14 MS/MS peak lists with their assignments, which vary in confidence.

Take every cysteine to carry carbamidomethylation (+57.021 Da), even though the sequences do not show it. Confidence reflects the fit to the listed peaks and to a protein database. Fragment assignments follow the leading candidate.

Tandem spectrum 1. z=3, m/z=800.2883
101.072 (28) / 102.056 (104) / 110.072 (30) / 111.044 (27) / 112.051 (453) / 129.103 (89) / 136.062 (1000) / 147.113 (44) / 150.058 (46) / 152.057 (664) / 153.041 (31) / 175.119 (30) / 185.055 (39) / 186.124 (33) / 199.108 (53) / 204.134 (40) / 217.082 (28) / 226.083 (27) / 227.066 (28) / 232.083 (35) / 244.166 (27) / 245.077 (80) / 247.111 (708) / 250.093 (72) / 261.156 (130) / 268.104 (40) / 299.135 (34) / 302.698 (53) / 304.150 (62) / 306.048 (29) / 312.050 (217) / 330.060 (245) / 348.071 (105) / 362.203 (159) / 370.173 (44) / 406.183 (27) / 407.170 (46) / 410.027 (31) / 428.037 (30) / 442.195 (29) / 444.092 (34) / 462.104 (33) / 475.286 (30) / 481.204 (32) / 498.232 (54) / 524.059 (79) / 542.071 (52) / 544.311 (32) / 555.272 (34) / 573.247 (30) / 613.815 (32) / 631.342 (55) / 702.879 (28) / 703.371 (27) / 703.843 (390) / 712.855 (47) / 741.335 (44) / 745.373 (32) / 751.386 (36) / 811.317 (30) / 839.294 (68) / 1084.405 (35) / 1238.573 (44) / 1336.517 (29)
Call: not identified

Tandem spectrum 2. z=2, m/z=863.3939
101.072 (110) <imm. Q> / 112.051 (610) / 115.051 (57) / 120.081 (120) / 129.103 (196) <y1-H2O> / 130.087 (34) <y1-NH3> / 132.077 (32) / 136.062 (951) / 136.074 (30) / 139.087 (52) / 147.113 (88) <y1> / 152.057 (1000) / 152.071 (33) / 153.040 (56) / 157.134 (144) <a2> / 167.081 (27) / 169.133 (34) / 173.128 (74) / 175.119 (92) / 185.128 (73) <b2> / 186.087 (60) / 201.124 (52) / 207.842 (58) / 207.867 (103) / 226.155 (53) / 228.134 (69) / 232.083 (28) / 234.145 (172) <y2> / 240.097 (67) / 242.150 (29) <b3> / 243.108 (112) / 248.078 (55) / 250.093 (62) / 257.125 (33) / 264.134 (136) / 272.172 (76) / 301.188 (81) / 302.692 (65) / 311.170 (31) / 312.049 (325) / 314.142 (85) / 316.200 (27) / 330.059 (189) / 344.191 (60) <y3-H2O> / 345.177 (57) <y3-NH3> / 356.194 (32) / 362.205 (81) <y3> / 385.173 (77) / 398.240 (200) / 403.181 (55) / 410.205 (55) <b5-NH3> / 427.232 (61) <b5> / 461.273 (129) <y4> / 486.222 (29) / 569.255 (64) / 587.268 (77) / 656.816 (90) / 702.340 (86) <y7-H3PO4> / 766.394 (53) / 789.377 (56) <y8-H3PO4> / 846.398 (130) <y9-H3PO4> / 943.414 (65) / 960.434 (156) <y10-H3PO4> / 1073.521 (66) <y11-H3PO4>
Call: ALGGQQLNGSGS(ph)DVQSK (prob. 70%) / ALGGQQLNGS(ph)GSDVQSK (prob. 30%)
The fragments leave the site open.

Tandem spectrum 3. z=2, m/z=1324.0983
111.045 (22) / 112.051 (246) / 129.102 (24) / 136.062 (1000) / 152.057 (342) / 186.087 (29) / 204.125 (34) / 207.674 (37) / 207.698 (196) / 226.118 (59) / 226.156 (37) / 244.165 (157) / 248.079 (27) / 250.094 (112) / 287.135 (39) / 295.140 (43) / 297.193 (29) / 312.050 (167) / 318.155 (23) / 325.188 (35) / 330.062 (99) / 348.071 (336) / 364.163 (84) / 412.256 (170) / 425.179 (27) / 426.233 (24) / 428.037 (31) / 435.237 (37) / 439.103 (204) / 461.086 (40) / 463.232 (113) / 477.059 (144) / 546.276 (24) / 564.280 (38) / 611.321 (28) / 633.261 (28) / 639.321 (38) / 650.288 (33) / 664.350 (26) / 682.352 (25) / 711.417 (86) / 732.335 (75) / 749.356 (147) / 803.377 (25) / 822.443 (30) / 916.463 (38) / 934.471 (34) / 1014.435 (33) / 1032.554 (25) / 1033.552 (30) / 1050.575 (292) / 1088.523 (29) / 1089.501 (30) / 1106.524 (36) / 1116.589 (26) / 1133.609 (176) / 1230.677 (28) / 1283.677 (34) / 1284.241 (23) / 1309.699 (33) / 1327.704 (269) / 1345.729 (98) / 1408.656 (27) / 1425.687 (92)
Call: no reliable match

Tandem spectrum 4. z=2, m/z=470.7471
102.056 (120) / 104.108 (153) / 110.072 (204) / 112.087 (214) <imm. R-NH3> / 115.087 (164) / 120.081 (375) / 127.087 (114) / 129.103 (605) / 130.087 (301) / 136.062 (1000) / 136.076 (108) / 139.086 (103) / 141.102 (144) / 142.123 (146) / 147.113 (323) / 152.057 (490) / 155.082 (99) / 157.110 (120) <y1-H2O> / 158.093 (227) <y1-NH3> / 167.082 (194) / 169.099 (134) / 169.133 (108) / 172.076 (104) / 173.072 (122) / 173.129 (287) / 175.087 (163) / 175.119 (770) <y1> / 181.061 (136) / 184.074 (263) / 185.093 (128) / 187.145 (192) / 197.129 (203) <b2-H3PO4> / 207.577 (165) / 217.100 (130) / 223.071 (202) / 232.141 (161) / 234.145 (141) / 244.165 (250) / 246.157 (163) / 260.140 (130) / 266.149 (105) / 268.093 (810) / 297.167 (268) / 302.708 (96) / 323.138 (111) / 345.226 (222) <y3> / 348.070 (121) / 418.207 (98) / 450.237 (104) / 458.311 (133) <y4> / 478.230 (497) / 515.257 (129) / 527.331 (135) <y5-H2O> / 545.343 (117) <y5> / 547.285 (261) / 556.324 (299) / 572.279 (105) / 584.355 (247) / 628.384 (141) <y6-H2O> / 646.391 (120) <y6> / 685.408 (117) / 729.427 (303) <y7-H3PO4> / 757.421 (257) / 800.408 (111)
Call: IT(ph)TSLGLR (prob. 90%)
Intensity explained: 19%

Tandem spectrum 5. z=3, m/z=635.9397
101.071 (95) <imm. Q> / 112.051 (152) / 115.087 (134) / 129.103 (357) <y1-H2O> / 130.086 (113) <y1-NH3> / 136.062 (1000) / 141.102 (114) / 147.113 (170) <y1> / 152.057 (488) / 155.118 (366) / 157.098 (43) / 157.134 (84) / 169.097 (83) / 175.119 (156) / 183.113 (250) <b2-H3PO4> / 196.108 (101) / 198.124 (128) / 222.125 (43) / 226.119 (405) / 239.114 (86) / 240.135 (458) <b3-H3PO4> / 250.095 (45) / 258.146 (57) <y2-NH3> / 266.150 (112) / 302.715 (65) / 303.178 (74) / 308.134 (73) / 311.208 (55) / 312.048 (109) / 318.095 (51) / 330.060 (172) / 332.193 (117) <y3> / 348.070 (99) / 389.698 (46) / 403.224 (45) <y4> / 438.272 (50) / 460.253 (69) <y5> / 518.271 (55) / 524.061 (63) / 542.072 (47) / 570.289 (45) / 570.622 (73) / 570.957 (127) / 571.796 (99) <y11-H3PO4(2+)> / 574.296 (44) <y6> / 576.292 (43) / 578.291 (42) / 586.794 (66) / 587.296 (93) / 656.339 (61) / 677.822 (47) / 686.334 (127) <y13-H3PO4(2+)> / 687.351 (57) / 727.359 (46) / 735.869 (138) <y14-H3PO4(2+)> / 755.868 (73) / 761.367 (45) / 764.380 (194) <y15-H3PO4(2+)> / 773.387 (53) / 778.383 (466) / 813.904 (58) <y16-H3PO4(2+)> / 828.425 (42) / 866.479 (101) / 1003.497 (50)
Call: T(ph)VGVNDS(ph)RTELNGAGQK (prob. 60%) / T(ph)VGVNDSRT(ph)ELNGAGQK (prob. 35%)
The fragments leave the site open.

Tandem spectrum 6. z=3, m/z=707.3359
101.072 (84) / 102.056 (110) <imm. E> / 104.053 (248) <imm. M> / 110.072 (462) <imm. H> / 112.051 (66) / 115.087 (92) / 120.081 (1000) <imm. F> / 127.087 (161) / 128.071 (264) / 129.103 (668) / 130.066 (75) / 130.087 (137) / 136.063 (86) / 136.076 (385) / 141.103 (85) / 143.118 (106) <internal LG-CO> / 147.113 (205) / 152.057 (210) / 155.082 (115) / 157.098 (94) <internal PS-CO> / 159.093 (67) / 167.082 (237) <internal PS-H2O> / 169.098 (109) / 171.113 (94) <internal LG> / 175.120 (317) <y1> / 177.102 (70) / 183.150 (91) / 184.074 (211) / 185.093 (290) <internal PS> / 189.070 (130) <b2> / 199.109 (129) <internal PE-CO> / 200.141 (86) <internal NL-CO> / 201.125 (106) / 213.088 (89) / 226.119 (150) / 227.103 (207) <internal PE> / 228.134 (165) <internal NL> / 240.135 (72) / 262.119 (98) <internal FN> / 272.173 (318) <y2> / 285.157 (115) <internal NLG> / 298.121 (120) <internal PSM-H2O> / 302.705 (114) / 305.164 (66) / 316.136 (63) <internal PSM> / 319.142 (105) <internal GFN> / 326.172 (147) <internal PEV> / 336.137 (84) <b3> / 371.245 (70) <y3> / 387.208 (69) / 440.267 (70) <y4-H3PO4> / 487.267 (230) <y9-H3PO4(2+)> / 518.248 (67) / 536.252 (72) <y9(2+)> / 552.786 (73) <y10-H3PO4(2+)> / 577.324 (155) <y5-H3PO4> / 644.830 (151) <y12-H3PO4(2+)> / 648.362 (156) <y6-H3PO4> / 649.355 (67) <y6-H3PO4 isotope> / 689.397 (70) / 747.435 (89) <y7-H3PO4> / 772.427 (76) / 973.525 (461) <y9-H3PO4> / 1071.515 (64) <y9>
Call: MGFNLGLPSMPEVAHS(ph)VPR selected as M+1 (prob. 99%)
Intensity explained: 61%

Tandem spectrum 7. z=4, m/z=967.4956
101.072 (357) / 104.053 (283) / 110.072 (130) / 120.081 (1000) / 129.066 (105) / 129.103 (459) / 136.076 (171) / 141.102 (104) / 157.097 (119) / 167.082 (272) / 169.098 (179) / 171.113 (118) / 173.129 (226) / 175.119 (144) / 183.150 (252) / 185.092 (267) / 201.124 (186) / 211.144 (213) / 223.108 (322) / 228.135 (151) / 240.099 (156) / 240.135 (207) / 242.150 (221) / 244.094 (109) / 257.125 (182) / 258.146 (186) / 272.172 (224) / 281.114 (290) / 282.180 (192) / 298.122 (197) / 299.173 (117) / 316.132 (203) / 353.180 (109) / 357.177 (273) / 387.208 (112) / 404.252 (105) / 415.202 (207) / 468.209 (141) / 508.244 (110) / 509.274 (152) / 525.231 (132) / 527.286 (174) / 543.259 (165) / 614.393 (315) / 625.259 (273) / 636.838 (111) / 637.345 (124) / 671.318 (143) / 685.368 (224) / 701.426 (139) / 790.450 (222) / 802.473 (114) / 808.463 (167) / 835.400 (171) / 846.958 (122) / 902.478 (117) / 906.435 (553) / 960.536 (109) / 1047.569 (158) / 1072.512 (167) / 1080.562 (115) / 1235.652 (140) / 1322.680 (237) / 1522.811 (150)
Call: none found

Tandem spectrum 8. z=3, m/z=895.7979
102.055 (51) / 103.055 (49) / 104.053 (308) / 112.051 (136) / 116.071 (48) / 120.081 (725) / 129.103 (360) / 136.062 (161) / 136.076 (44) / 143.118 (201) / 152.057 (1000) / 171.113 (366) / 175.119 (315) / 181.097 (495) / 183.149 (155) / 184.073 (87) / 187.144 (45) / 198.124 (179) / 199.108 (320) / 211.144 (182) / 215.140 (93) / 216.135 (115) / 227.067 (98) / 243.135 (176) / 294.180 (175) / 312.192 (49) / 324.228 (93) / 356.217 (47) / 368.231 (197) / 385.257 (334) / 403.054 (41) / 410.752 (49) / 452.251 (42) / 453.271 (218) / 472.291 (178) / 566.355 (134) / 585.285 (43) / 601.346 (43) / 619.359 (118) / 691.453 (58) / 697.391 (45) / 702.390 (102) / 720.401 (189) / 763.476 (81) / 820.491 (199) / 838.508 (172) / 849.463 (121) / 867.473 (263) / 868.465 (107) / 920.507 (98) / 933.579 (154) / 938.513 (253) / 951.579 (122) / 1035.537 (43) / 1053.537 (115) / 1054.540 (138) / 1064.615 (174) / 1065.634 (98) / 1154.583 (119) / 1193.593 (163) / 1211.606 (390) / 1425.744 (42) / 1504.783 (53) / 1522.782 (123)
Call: not identified

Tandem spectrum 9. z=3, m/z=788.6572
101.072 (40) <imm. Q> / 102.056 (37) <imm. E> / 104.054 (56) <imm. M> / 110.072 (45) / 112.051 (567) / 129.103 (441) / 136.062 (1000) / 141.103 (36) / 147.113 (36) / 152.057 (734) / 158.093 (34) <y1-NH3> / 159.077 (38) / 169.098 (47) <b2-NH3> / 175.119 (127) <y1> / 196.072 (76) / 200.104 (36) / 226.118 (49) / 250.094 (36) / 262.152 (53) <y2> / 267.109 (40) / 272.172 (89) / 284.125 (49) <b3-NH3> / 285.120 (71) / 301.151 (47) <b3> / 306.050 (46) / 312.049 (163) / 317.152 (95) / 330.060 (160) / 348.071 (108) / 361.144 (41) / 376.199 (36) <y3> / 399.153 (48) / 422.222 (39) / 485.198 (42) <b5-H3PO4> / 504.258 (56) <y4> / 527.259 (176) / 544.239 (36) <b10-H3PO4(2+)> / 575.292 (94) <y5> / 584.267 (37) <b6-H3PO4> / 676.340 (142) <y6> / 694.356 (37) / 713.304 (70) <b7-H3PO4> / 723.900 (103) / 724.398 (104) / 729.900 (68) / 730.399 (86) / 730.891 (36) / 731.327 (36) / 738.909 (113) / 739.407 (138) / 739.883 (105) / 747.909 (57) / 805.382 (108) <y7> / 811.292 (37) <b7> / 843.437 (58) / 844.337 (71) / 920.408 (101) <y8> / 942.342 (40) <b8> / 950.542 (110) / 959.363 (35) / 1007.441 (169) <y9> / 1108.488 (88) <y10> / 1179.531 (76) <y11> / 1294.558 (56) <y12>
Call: KGDS(ph)DVEMKDATSDETAQNSR (prob. 99%)
Intensity explained: 24%

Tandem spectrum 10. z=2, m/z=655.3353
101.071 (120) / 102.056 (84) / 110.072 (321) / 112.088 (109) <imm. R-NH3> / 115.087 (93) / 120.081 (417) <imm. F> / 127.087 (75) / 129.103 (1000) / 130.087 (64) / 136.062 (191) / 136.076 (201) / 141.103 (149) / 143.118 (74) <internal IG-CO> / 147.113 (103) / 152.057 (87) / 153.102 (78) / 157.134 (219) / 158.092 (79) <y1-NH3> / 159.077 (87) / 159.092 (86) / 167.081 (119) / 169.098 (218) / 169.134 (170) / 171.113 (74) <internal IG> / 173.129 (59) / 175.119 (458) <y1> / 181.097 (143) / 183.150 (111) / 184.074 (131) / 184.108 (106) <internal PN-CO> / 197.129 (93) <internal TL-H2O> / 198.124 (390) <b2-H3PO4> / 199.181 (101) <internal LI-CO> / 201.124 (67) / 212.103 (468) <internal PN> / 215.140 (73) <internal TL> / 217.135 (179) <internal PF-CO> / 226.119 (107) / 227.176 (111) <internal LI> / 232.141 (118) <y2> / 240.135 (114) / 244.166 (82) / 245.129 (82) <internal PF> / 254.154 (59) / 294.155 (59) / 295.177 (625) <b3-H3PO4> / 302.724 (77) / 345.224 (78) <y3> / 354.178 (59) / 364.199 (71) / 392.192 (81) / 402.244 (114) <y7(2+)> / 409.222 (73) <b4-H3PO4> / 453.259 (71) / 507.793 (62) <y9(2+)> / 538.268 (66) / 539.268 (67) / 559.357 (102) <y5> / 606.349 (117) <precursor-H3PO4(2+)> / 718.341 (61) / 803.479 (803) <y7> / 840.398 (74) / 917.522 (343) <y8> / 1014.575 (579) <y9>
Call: S(ph)KPNPFTLIGR (prob. 99%)
Intensity explained: 54%

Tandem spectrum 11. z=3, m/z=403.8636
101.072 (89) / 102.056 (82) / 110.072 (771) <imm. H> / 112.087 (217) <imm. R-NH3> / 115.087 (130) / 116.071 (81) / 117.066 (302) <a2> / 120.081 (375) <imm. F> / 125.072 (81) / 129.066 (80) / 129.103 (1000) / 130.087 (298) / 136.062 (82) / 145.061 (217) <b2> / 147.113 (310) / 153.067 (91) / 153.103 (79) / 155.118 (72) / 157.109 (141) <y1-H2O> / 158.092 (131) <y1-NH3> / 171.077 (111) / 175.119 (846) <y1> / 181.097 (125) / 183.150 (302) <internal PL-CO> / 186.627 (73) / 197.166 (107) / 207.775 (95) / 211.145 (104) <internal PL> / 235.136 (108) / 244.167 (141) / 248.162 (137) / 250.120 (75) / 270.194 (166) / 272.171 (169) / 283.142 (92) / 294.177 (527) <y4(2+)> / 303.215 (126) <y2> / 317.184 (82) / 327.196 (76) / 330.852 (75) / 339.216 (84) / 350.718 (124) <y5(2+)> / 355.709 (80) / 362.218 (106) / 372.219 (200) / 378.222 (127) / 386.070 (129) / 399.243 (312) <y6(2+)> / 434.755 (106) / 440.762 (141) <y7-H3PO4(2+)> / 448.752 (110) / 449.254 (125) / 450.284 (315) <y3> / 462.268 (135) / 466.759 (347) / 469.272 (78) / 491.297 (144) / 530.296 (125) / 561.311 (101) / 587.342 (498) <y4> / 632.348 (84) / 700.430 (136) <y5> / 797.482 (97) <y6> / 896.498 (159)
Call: GSST(ph)PLHFKR (prob. 85%) / GSS(ph)TPLHFKR (prob. 10%)
The fragments leave the site open.
Intensity explained: 47%

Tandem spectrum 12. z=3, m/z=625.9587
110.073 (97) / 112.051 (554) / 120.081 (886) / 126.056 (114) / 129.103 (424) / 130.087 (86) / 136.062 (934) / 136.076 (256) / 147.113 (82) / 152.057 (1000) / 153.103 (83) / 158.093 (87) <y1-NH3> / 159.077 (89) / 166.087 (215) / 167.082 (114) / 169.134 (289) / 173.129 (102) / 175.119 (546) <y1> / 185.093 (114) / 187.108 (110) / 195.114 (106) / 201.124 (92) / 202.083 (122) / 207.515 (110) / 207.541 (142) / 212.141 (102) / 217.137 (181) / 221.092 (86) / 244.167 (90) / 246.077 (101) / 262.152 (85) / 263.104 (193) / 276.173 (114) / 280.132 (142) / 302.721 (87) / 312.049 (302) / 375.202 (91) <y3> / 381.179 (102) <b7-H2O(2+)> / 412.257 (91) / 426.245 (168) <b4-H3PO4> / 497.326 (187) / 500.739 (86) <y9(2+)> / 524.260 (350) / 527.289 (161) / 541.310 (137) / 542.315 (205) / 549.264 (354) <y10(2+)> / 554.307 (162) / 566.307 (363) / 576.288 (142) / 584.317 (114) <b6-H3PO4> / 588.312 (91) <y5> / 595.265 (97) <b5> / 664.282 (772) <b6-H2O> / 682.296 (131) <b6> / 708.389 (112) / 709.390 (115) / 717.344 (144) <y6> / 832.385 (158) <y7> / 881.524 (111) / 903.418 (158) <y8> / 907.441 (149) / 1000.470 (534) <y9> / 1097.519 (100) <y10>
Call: RSS(ph)LASPPPADENVAER (prob. 50%) / RS(ph)SLASPPPADENVAER (prob. 45%)
The fragments leave the site open.

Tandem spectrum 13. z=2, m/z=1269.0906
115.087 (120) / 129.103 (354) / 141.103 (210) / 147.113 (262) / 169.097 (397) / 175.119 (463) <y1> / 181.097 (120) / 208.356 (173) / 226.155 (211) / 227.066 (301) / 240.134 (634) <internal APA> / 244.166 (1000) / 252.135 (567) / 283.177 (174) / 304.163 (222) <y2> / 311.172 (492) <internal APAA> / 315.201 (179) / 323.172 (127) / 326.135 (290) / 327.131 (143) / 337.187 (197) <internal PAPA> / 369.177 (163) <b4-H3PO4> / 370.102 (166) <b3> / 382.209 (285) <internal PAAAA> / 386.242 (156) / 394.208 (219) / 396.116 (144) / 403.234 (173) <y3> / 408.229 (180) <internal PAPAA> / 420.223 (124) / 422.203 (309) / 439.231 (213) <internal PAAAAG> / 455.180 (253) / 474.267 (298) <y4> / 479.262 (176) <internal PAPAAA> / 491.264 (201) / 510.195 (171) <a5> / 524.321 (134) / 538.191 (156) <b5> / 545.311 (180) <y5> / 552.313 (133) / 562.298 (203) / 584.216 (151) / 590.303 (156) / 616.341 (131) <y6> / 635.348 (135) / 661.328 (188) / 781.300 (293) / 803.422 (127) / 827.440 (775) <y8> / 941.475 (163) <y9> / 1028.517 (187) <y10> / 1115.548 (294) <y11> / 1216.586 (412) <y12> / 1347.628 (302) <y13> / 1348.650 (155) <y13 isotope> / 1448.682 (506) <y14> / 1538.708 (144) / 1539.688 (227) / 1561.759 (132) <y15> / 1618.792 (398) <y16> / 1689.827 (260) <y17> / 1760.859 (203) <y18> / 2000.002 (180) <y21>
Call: TST(ph)PAPAAAAGLTMTSSNPNAAAVER (prob. 60%) / TS(ph)TPAPAAAAGLTMTSSNPNAAAVER (prob. 30%) / T(ph)STPAPAAAAGLTMTSSNPNAAAVER (prob. 5%)
The fragments leave the site open.

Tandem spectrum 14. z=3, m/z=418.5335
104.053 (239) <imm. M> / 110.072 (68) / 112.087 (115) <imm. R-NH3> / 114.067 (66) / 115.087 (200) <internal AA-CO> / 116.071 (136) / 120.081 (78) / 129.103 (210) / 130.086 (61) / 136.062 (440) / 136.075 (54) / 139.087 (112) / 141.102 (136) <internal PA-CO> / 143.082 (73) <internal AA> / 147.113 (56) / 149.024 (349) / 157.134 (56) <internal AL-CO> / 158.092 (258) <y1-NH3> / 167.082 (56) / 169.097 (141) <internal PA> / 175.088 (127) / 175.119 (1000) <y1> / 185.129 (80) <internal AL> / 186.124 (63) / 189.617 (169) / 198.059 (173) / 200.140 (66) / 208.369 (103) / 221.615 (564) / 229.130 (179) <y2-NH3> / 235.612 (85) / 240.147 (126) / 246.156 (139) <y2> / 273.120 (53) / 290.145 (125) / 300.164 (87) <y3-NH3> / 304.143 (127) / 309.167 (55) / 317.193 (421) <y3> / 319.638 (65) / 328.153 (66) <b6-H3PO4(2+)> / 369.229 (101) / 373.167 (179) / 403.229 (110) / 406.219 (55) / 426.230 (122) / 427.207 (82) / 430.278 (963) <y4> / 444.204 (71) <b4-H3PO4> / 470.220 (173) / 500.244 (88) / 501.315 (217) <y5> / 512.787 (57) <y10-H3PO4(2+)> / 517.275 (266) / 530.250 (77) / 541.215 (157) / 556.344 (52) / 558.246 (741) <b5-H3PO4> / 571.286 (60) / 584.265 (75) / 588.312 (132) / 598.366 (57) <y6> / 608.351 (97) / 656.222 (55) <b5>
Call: MSRS(ph)NPALAAR (prob. 60%) / MS(ph)RSNPALAAR (prob. 40%)
The fragments leave the site open.

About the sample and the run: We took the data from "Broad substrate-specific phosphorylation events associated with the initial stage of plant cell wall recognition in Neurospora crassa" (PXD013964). Organism: Neurospora crassa. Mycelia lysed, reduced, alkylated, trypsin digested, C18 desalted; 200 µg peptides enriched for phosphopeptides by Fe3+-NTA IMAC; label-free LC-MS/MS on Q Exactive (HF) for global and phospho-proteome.